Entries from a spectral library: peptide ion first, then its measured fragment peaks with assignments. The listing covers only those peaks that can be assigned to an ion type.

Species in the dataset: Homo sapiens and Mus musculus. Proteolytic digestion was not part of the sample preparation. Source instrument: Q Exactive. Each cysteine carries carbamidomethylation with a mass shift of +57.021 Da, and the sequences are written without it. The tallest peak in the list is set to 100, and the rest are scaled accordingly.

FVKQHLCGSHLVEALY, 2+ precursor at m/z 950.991
102.056 3 imm. E
110.071 22 imm. H
120.081 6 imm. F
219.149 8 a2
225.099 9 internal SH
247.144 3 b2
295.164 3 y2
300.153 6 internal VEA
485.287 3 b4-H2O
503.295 4 b4
507.301 3 internal KQHL
588.787 3 b10-H2O(2+)
753.448 4 b6
795.398 4 b14-NH3(2+)
941.971 4 prec-H2O(2+)
1148.555 4 y10
1194.579 24 b10
1289.644 15 b11-H2O
1307.646 40 b11
1398.662 5 y12
1406.736 39 b12
1535.773 55 b13
1578.822 6 a14
1606.812 100 b14
1691.892 9 a15
1719.891 47 b15
1900.977 58 prec
Posterior probability: 99%

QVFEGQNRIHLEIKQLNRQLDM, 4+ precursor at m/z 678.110
110.071 6 imm. H
120.081 38 imm. F
150.058 9 y1
200.139 24 a2
210.123 7 b2-H2O
228.134 6 b2
249.122 4 internal FE-CO
265.085 5 y2
277.117 4 internal FE
358.175 3 b3-NH3
596.309 5 b10-H2O(2+)
662.328 4 y5
776.371 10 y6
889.454 13 y7
999.501 3 y8-H2O
1000.486 5 y8-NH3
1017.510 19 y8
1145.592 10 y9
1192.587 10 b10-NH3
1258.687 7 y10
1433.728 37 b12-H2O
1546.801 10 b13-H2O
1674.906 8 b14-H2O
1802.960 8 b15-H2O
2188.144 7 y18-H2O
2206.174 41 y18
2314.226 8 b19-H2O
2317.202 12 y19-H2O
2464.268 5 y20-H2O
2465.254 19 y20-NH3
2482.286 100 y20
2542.349 46 b21-H2O
2581.345 6 y21
Posterior probability: 99%

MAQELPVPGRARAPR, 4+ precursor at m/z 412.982
101.071 5 imm. Q
104.053 21 imm. M
157.109 1 y1-H2O
169.133 7 internal PV-CO
175.090 14 a2
197.128 3 internal PV
200.103 8 internal AQ
203.085 4 b2
230.114 2 internal QE-CO
240.097 2 internal QE-H2O
258.108 3 internal QE
294.180 2 y8(3+)
329.144 4 internal AQE
331.144 1 b3
490.297 2 y9(2+)
863.495 21 y8-NH3
880.520 28 y8
1059.618 30 y10-NH3
1076.643 100 y10
1172.694 8 y11-NH3
1189.728 34 y11
1300.745 12 y12-H2O
1318.763 30 y12
1428.815 4 y13-H2O
1429.791 63 y13-NH3
1446.816 7 y13
1517.866 22 y14
Posterior probability: 99%